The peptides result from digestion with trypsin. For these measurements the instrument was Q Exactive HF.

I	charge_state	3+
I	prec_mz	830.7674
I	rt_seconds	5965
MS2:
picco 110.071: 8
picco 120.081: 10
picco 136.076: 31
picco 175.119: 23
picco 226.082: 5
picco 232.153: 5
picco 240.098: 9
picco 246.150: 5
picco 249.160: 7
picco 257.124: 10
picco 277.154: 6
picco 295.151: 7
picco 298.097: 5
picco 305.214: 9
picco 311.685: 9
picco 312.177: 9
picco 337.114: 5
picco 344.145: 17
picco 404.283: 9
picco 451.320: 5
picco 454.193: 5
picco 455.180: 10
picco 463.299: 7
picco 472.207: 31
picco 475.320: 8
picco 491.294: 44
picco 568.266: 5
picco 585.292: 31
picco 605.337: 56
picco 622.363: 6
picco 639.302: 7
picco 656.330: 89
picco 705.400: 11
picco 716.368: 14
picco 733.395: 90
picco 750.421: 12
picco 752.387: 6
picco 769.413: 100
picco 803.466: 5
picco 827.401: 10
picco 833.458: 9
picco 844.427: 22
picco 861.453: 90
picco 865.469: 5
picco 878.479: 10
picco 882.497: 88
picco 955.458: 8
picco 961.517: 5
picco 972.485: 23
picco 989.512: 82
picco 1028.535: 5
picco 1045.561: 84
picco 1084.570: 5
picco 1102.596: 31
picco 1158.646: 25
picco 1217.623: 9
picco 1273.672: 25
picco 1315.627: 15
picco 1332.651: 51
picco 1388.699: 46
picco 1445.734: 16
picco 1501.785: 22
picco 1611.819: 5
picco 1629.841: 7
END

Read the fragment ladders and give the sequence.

Converting the precursor at m/z 830.7674 (3+) to neutral mass gives 2489.280 Da.

y ladder (C-terminus first), start = water + proton (19.018):
y1 175.119: +156.101 = R
y2 312.177: +137.058 = H
y3 472.207: +160.030 = C(+57.02)
y4 585.292: +113.085 = L/I
y5 656.330: +71.038 = A
y6 769.413: +113.083 = L/I
y7 882.497: +113.084 = L/I
y8 1045.561: +163.064 = Y
y9 1158.646: +113.085 = L/I
y10 1273.672: +115.026 = D
y11 1388.699: +115.027 = D
y12 1501.785: +113.086 = L/I
y13 1629.841: +128.056 = Q
Gap between the last y ion and the whole peptide (MH+): 860.45 = residues not identified by this step

From the N-terminus, the b series, with one proton (1.007) as its origin:
b1 491.294: +490.287 = W with the terminal +304.21
b2 605.337: +114.043 = N
b3 733.395: +128.058 = Q
b4 861.453: +128.058 = Q
b5 989.512: +128.059 = Q
b6 1102.596: +113.084 = L/I
b7 1217.623: +115.027 = D
b8 1332.651: +115.028 = D
b9 1445.734: +113.083 = L/I

The spectrum matches (tmtpro)-WNQQQLDDLYLIAIC(cam)HR, whose calculated mass is 2489.281 Da. The ladders do not distinguish L from I.

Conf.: very strong
Identified fragments: 769.413 [y6], 861.453 [b4], 733.395 [b3], 656.330 [y5], 882.497 [y7], 1045.561 [y8], 989.512 [b5], 605.337 [b2], 1332.651 [b8], 1388.699 [y11], 491.294 [b1], 136.076 [immonium Y], 585.292 [y4], 1102.596 [b6], 472.207 [y3], 1158.646 [y9], 1273.672 [y10], 175.119 [y1], 972.485 [b5-17], 1501.785 [y12], 844.427 [b4-17], 344.145 [int. LDD], 1445.734 [b9], 1315.627 [b8-17], 716.368 [b3-17], 705.400 [a3], 257.124 [int. QQ], 455.180 [y3-17], 1217.623 [b7], 833.458 [a4], 312.177 [y2], 305.214 [tag ion], 110.071 [immonium H], 639.302 [y5-17], 1629.841 [y13], 463.299 [a1], 249.160 [int. LY-28], 295.151 [y2-17], 277.154 [int. LY], 752.387 [y6-17], 1028.535 [y8-17], 865.469 [y7-17], 298.097 [int. C(cam)H], 568.266 [y4-17], 961.517 [a5], 1611.819 [y13-18]